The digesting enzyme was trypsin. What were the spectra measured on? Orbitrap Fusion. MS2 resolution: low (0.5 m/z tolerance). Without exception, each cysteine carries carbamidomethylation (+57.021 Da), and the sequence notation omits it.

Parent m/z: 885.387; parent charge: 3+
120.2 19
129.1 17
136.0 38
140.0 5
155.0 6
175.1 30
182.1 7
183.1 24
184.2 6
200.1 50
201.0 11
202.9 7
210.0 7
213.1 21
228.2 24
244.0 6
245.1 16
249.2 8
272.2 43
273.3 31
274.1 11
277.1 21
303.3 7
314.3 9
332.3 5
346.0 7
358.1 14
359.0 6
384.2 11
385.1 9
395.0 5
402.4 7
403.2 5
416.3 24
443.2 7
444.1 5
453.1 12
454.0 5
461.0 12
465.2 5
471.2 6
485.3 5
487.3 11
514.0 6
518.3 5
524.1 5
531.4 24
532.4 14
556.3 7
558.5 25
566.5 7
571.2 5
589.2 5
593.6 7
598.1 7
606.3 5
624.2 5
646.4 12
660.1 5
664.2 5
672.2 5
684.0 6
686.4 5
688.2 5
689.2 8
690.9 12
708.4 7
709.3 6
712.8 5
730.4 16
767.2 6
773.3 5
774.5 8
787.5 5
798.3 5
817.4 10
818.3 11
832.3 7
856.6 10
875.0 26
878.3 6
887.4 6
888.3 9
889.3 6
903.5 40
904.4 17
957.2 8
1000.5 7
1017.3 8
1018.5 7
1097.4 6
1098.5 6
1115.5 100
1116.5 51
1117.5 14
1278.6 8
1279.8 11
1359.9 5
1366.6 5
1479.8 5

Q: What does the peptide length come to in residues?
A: Peptide length = 23 residues.

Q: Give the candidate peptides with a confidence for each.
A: QVFESDEAPDGNSYPDEQDDLKR, 0.99

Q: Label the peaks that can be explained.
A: 120.2: imm. F; 136.0: imm. Y; 175.1: y1; 200.1: a2; 210.0: b2-H2O; 228.2: b2; 303.3: y2; 358.1: b3-NH3; 416.3: y3; 487.3: b4-NH3; 531.4: y4; 558.5: y9 2+; 646.4: y5; 689.2: b6-NH3 or b13 2+; 774.5: y6; 817.4: b7-H2O or y14-H2O 2+; 818.3: b7-NH3; 875.0: y15 2+; 888.3: b8-H2O; 903.5: y7; 904.4: y7 isotope; 1000.5: y8-H2O; 1097.4: y9-H2O; 1115.5: y9; 1116.5: y9 isotope; 1278.6: y10; 1479.8: y12

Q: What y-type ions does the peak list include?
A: y1, y2, y3, y4, y5, y6, y7, y9, y10, y12 and y15.

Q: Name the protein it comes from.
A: Dedicator of cytokinesis 7 (Dock7, A0A8I6ACL2), residues 156 to 178 (not unique: other genes encoding it, 1).

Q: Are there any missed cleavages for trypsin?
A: 1: after K22.

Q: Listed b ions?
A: b2.